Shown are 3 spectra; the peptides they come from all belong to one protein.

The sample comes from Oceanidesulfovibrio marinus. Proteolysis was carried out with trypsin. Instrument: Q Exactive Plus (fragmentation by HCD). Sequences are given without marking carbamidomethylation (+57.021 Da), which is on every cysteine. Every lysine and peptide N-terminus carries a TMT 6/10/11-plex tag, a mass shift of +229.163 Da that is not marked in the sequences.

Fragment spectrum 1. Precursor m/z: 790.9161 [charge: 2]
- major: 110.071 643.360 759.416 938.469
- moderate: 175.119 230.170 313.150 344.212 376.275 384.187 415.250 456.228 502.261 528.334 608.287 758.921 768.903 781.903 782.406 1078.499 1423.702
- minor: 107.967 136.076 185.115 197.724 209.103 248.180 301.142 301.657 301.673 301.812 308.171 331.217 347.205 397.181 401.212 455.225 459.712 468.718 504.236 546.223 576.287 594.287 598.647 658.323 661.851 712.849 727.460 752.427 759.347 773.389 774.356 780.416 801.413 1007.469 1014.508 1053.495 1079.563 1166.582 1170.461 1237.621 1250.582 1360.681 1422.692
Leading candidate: NAIDHGLETPER (0.99)
Fragment ions: 175.119 [y1], 401.212 [y3], 502.261 [y4], 801.413 [y7], 938.469 [y8], 1053.495 [y9], 1166.582 [y10], 1237.621 [y11], 344.212 [b1], 415.250 [b2], 528.334 [b3], 643.360 [b4], 780.416 [b5], 1079.563 [b8], 384.187 [y3-NH3], 752.427 [a5], 781.903 [parent-H2O^2], 782.406 [parent-NH3^2], 308.171 [HGL internal], 110.071 [Imm-H], 230.170 [whole tag]

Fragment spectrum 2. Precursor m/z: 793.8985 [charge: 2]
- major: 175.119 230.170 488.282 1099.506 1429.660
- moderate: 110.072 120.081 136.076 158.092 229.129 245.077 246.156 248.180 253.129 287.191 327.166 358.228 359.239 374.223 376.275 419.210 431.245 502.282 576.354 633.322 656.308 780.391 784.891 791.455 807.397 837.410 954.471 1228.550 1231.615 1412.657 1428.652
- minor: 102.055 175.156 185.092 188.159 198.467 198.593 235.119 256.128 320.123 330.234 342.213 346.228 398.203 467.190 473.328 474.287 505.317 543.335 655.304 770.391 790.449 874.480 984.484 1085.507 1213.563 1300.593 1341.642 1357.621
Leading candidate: GSGAMFGFDEIAR (0.99)
Fragment ions: 175.119 [y1], 246.156 [y2], 359.239 [y3], 488.282 [y4], 807.397 [y7], 954.471 [y8], 1085.507 [y9], 1213.563 [y11], 1300.593 [y12], 287.191 [b1], 374.223 [b2], 431.245 [b3], 502.282 [b4], 633.322 [b5], 780.391 [b6], 837.410 [b7], 984.484 [b8], 1099.506 [b9], 1228.550 [b10], 1341.642 [b11], 1412.657 [b12], 158.092 [y1-NH3], 229.129 [y2-NH3], 342.213 [y3-NH3], 346.228 [a2], 474.287 [a4], 784.891 [parent-H2O^2], 245.077 [DE internal], 320.123 [GFD internal], 467.190 [FGFD internal], 102.055 [Imm-E], 120.081 [Imm-F], 230.170 [whole tag]

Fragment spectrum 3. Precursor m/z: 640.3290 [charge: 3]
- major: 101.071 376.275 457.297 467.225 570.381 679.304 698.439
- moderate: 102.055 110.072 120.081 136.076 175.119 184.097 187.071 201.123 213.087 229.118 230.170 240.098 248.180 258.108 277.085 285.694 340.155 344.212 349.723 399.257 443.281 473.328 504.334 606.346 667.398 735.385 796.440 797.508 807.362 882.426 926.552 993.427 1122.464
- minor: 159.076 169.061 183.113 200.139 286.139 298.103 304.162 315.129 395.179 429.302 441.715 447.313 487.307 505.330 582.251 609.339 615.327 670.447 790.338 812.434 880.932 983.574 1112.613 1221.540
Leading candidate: NLLQVEGEQPDYER (0.99)
Fragment ions: 175.119 [y1], 304.162 [y2], 467.225 [y3], 582.251 [y4], 679.304 [y5], 340.155 [y5^2], 807.362 [y6], 993.427 [y8], 1122.464 [y9], 1221.540 [y10], 344.212 [b1], 457.297 [b2], 570.381 [b3], 698.439 [b4], 797.508 [b5], 926.552 [b6], 983.574 [b7], 1112.613 [b8], 790.338 [y6-NH3], 395.179 [y6-H2O^2], 429.302 [a2], 670.447 [a4], 159.076 [EG-CO internal], 169.061 [EG-H2O internal], 187.071 [EG internal], 201.123 [VE-CO internal], 213.087 [PD internal], 229.118 [VE internal], 240.098 [EQ-H2O internal], 258.108 [EQ internal], 286.139 [VEG internal], 315.129 [GEQ internal], 101.071 [Imm-Q], 102.055 [Imm-E], 136.076 [Imm-Y], 230.170 [whole tag]

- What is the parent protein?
  Chemotaxis protein CheA (DQK91_17850, A0A6P1ZFE8).

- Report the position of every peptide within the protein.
  GSGAMFGFDEIAR (76-88), NAIDHGLETPER (440-451), NLLQVEGEQPDYER (624-637).

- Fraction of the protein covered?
  The protein has 707 residues and they cover 39 of them (6%).